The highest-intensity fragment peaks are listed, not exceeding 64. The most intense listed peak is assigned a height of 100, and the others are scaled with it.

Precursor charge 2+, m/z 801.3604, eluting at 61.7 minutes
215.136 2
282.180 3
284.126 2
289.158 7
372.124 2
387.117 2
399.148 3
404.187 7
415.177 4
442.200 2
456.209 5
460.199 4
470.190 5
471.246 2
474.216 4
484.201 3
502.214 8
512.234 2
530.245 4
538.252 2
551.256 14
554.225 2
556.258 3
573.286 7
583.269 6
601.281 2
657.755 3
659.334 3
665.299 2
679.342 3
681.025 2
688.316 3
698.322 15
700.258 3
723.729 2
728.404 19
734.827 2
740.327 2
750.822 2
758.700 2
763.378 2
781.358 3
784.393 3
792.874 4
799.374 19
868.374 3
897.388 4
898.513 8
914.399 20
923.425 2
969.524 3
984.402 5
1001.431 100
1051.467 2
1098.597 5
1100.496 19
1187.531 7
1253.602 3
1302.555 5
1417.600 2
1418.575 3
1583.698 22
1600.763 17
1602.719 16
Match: LADDSVSDTFFDNR - almost certain, 99%
Modifications: none; Molecular formula: C68H100N18O27; Precursor mass error: +3.6 ppm; Residues whose order the peaks leave open: L1-A2, N13-R14
Assigned peaks: 289.16 = y2; 404.19 = y3; 415.18 = b4; 474.22 = a5; 484.20 = b5-H2O; 502.21 = b5; 551.26 = y4; 573.29 = a6; 583.27 = b6-H2O; 601.28 = b6; 688.32 = b7; 698.32 = y5; 781.36 = y6-H2O; 799.37 = y6; 914.40 = y7; 984.40 = y8-NH3; 1001.43 = y8; 1051.47 = b10; 1100.50 = y9; 1187.53 = y10; 1302.56 = y11; 1417.60 = y12

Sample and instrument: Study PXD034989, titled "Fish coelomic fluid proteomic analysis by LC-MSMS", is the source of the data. The protein sample was treated with trypsin for digestion. The data come from timsTOF Pro.